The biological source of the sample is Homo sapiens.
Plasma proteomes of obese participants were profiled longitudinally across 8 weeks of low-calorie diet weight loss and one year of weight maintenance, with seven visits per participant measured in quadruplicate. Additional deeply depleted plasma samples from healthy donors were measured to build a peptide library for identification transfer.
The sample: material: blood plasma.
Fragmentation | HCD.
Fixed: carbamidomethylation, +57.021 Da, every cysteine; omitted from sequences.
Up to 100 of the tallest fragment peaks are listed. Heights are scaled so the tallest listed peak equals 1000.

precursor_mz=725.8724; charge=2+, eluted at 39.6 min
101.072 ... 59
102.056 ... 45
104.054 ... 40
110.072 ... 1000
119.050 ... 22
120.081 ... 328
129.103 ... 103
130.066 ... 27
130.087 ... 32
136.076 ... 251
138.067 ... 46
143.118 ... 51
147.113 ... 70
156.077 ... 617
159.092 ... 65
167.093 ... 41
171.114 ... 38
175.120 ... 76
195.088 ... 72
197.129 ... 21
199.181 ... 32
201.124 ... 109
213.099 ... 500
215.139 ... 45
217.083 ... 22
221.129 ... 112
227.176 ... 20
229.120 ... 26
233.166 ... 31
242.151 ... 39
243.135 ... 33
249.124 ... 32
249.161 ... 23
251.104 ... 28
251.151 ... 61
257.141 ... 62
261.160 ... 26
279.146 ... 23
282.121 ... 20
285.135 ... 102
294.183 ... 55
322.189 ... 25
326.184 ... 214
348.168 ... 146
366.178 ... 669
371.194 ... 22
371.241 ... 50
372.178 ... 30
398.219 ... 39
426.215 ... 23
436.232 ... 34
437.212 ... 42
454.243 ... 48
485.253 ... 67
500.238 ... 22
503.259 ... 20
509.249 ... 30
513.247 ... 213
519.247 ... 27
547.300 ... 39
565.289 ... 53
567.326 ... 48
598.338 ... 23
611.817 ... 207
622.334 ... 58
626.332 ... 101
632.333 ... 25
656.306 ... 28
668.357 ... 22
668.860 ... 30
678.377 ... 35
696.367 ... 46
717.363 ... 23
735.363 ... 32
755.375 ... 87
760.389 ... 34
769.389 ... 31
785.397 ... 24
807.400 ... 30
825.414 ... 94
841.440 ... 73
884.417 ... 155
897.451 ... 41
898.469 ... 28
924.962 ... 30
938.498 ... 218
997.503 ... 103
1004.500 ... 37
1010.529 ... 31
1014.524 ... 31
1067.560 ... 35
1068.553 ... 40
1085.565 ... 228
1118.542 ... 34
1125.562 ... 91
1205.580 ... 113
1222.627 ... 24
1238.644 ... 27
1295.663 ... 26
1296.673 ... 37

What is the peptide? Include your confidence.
{"DLHFLEELQLGH": 0.99}

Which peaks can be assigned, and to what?
101.072 = imm Q, 102.056 = imm E, 110.072 = imm H, 120.081 = imm F, 138.067 = y1-H2O, 143.118 = int LG-CO, 156.077 = y1, 171.114 = int LG, 195.088 = y2-H2O, 201.124 = a2, 213.099 = y2, 215.139 = int LE-CO, 229.120 = b2, 233.166 = int FL-CO, 242.151 = int LQ, 243.135 = int LE, 251.151 = int LH, 257.141 = int HF-CO, 261.160 = int FL, 285.135 = int HF, 326.184 = y3, 348.168 = b3-H2O, 366.178 = b3, 371.194 = int ELQ, 372.178 = int LEE, 398.219 = int LHF, 436.232 = y4-H2O, 437.212 = y4-NH3, 454.243 = y4, 485.253 = a4, 500.238 = int EELQ, 513.247 = b4, 519.247 = int FLEE, 567.326 = y5, 598.338 = a5, 611.817 = y10++, 626.332 = b5, 668.357 = y11++, 668.860 = y11++ 13C, 696.367 = y6, 717.363 = parent-NH3++, 755.375 = b6, 807.400 = y7-H2O, 825.414 = y7, 884.417 = b7, 938.498 = y8, 997.503 = b8, 1067.560 = y9-H2O, 1085.565 = y9, 1125.562 = b9, 1222.627 = y10, 1238.644 = b10, 1295.663 = b11, 1296.673 = b11 13C

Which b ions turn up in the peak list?
b2, b3, b4, b5, b6, b7, b8, b9, b10 and b11.